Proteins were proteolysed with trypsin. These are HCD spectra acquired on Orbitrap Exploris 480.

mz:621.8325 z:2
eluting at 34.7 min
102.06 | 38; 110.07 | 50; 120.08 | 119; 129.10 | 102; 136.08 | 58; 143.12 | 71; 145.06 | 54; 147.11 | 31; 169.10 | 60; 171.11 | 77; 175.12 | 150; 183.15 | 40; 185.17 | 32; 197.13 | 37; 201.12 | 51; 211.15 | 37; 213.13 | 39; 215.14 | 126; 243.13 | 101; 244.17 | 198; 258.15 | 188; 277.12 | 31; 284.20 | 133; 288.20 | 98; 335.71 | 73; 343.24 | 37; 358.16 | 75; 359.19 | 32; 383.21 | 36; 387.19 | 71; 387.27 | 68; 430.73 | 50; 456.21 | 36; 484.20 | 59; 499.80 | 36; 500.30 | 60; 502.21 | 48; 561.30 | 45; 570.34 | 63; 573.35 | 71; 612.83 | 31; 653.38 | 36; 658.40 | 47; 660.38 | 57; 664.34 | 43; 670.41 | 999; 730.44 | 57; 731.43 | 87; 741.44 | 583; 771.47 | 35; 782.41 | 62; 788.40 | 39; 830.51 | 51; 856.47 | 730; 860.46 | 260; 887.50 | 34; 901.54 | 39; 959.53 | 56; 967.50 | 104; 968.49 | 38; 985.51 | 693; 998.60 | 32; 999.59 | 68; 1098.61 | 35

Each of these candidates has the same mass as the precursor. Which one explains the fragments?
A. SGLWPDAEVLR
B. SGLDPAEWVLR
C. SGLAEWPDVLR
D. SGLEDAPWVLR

SGLEDAPWVLR (D).

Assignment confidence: 99%
Ions assigned: 175.12: y1 +R; 288.20: y2 +L; 387.27: y3 +V; 573.35: y4 +W; 670.41: y5 +P; 335.71: y5 2+; 741.44: y6 +A; 856.47: y7 +D; 985.51: y8 +E; 1098.61: y9 +L; 145.06: b2 +SG; 258.15: b3 +L; 387.19: b4 +E; 502.21: b5 +D; 653.38: y5-NH3; 967.50: y8-H2O; 968.49: y8-NH3; 484.20: b5-H2O; 359.19: a4; 143.12: int(GL-CO); 169.10: int(AP); 171.11: int(GL); 215.14: int(LE-CO); 243.13: int(LE); 358.16: int(LED); 383.21: int(PWV); 102.06: immonium E